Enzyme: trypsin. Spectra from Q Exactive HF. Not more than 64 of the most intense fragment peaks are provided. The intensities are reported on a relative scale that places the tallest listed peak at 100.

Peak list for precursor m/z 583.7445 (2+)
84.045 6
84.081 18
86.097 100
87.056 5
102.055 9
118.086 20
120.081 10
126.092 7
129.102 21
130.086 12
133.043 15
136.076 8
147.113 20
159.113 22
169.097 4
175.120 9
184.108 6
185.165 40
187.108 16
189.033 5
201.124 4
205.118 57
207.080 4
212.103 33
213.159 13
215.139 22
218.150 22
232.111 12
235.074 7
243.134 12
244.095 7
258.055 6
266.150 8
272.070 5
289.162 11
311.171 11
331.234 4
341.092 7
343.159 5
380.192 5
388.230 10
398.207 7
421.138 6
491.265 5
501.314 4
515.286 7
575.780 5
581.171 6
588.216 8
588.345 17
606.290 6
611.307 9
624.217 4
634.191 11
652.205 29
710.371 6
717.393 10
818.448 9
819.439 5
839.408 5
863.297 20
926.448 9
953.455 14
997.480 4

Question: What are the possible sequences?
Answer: M(+15.99)SGEC(+57.02)APNVSV (99%)

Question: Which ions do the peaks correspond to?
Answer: 118.09 [y_1+] | 205.12 [y_2+] | 515.29 [y_5+] | 235.07 [b_2+] | 421.14 [b_4+] | 581.17 [b_5+] | 652.21 [b_6+] | 863.30 [b_8+] | 187.11 [y_2-H2O+] | 634.19 [b_6-H2O+] | 207.08 [a_2+] | 311.17 [internal PNV] | 398.21 [internal PNVS] | 84.05 [imm(E-H2O)] | 87.06 [imm(N)] | 102.06 [imm(E)] | 133.04 [imm(C(cam))]

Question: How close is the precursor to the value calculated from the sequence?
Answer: The computed m/z is 583.7445; the error is therefore +0.1 ppm.

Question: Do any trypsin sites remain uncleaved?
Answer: Missed sites: 0.